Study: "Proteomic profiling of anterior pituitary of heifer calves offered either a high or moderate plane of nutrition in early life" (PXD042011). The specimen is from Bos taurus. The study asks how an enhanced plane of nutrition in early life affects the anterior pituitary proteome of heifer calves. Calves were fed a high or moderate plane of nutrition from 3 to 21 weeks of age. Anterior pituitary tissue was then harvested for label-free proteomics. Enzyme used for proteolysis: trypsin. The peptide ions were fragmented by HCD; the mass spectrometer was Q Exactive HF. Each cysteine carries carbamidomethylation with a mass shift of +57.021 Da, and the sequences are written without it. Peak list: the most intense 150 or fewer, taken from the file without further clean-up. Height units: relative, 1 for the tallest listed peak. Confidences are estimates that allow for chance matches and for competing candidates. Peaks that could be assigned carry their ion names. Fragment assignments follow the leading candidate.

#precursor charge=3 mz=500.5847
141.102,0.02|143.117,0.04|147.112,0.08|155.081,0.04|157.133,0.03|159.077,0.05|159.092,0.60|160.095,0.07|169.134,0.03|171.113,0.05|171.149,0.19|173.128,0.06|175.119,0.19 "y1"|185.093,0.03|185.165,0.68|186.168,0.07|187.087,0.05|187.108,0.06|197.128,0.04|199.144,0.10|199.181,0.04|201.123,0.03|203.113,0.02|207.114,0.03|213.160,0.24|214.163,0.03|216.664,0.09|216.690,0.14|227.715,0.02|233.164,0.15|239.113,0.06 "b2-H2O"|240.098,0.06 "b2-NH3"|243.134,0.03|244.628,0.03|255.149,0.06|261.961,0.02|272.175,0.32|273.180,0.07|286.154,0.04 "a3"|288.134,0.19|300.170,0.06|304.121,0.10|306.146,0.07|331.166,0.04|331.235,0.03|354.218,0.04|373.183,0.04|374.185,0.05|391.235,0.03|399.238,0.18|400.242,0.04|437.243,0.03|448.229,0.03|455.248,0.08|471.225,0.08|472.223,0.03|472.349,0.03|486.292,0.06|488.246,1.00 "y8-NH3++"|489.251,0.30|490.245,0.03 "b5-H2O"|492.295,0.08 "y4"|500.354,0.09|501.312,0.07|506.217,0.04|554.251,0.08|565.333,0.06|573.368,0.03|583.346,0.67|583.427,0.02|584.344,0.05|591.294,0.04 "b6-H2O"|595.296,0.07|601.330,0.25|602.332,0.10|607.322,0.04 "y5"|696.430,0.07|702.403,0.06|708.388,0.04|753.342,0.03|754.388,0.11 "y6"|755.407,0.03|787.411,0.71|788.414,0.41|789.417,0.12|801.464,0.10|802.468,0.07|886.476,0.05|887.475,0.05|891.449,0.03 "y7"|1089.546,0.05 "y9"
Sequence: QQGPPTHFDFLGR - 99%
Mods: none | Calculated monoisotopic mass: 1498.7317 Da | Precursor mass error: +0.4 ppm | Bonds covered: 6 of 12 | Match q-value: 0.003 | Protein: Protein phosphatase 1 regulatory subunit 13 like (PPP1R13L, F6RNH4) | Position in protein: 256-268 | Taxon: Bos taurus | Precursor neutral mass: 1498.732 Da